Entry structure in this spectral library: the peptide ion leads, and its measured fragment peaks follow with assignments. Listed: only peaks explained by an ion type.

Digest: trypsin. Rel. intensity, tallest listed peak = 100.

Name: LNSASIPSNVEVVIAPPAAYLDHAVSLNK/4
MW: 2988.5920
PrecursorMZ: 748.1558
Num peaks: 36
102.05 2 imm. E
129.10 4 y1-H2O
147.11 2 y1
213.16 2 internal-VI
240.13 2 internal-PAA
244.13 2 y2-NH3
261.15 7 y2
266.15 3 internal-APP
281.13 2 internal-PSN-H2O
299.14 3 internal-PSN
315.17 2 b3
328.18 2 internal-VEV
337.19 3 internal-APPA
374.24 2 y3
398.20 3 internal-PSNV
455.23 2 b5-H2O
461.27 6 y4
499.26 4 y14+++
527.25 9 internal-PSNVE
568.31 4 b6-H2O
586.32 3 b6
626.31 6 internal-PSNVEV
768.44 5 y7
883.46 5 y8
996.54 4 y9
1094.55 2 b11-H2O
1112.56 3 b11
1159.61 5 y10
1193.62 2 b12-H2O
1211.63 2 b12
1230.65 4 y11
1301.69 4 y12
1398.74 31 y13
1477.77 9 b15-NH3
1495.79 100 y14
1566.83 7 y15
How sure: 99%